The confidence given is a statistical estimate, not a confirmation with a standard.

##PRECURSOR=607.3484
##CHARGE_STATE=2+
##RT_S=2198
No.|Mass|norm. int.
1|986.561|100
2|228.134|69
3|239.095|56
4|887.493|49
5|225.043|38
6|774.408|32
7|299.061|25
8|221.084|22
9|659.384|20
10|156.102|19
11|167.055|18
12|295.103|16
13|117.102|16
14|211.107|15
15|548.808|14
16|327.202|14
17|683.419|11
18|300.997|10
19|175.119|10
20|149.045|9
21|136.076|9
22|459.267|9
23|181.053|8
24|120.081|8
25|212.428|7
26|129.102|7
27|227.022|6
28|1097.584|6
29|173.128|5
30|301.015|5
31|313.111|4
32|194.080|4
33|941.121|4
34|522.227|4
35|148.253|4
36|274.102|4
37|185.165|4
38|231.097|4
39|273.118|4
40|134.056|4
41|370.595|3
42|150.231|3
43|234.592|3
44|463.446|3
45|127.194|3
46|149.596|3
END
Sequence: VQVIDK(lac)NGIR - 90%
PTMs: lactylation on K6
Formula: C52H92N16O17
Explained intensity: 49%
Backbone bonds with an ion: 6 of 9
Observed mass: 1212.682 Da
Annotated peaks: y1 175.119, b2-NH3 211.107, b2 228.134, b3 327.202, y4 459.267, y9-H2O(2+) 548.808, y5 659.384, y6 774.408, y7 887.493, y8 986.561, y9-NH3 1097.584

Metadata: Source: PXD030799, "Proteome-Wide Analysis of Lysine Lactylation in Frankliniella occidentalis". Sampled organism(s): Frankliniella sp. BIOUG14947-G11. Whole thrips ground in liquid nitrogen, urea lysis, TCA precipitation, trypsin digestion, anti-L-lactyllysine antibody immunoaffinity enrichment; nanoLC reversed-phase C18, 60 min gradient, Orbitrap data-dependent MS/MS (HCD). Conditions of this sample: material: whole insect; extract: anti-lactyllysine immunoaffinity enrichment. The sample was digested using trypsin. Instrument: Q Exactive HF; fragmentation: HCD.